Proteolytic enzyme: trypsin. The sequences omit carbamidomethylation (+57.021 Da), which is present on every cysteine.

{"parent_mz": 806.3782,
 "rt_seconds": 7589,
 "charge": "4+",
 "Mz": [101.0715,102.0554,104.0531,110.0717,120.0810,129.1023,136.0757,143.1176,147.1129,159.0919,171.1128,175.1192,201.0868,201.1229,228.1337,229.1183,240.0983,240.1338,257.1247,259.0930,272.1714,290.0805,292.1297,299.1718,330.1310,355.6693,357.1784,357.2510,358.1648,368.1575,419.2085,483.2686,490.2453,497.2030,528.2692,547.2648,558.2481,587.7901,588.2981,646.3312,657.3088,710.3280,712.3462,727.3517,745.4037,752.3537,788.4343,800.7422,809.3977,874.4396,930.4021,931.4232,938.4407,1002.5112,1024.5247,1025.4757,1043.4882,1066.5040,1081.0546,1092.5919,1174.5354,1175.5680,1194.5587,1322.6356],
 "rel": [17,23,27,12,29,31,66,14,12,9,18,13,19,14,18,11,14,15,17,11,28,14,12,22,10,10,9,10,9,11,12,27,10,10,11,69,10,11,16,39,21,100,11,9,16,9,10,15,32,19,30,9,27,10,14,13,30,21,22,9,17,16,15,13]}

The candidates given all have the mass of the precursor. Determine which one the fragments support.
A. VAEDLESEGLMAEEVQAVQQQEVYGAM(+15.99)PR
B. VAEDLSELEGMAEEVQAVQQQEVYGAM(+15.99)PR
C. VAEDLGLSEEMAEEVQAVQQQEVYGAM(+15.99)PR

A - VAEDLESEGLMAEEVQAVQQQEVYGAM(+15.99)PR.

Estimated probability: 0.99
Annotated peaks: 710.3280: y6, 547.2648: y5, 136.0757: immonium Y, 646.3312: y6-CH4SO, 809.3977: y7, 930.4021: b9, 1043.4882: b10, 272.1714: y2, 938.4407: y8, 104.0531: immonium M, 483.2686: y5-CH4SO, 102.0554: immonium E, 299.1718: int VQA, 657.3088: b6, 1066.5040: y9, 874.4396: y8-CH4SO, 201.0868: int AE, 228.1337: int VQ, 171.1128: b2, 101.0715: immonium Q, 1174.5354: b11, 257.1247: int QQ, 745.4037: y7-CH4SO, 1175.5680: y21^2, 1194.5587: y10, 143.1176: a2, 201.1229: int DL-CO, 175.1192: y1, 1025.4757: b10-H2O, 1322.6356: y11, 419.2085: y3, 292.1297: int YGA, 528.2692: b5, 259.0930: int EE, 229.1183: int DL, 330.1310: int AEE, 490.2453: y4, 355.6693: y6^2, 357.1784: int EVQ